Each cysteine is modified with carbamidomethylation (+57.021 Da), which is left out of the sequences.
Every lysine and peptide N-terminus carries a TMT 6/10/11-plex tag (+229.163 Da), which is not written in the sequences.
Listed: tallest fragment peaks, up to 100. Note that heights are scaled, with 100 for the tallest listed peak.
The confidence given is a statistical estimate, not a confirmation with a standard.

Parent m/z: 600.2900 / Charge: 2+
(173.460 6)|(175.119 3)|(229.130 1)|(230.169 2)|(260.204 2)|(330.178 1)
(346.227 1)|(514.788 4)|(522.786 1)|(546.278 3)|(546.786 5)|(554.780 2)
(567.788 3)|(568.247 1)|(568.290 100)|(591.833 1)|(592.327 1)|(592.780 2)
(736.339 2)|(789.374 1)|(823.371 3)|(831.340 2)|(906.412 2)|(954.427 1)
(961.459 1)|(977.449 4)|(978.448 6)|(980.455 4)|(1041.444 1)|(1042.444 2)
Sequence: M(+15.99)SSACATAR
Reliability: 0.90
Runners-up: none found
Modified residues: oxidation on M1; Molecular formula: C43[13C]4H83N14[15N]O17S2; Matched intensity: 69%; Cleavages seen: 4 of 8; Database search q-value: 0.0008; From protein: Anoctamin-1 (ANO1, Q5XXA6); Position in protein: 391-399; Protein's organism: Homo sapiens; Precursor neutral mass: 1198.565 Da
Annotation: 175.12 -> y1, 736.34 -> y7, 823.37 -> y8, 954.43 -> b7, 229.13 -> y2-NH3, 330.18 -> y3-NH3, 789.37 -> b6-CH4SO, 961.46 -> b8-CH4SO, 568.29 -> parent-CH4SO(2+), 230.17 -> cleaved tag

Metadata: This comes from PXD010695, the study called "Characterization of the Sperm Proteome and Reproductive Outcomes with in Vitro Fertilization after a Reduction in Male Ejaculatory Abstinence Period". Biological source: Homo sapiens. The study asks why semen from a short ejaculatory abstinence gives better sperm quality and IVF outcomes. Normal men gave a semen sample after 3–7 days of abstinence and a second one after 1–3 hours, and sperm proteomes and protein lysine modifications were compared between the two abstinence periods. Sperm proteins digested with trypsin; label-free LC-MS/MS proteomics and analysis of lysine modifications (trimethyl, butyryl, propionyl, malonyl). Recorded for this sample: material: sperm from semen; clinical group: normal. Digested with trypsin. The measurements used Orbitrap Fusion as the mass spectrometer and HCD for fragmentation.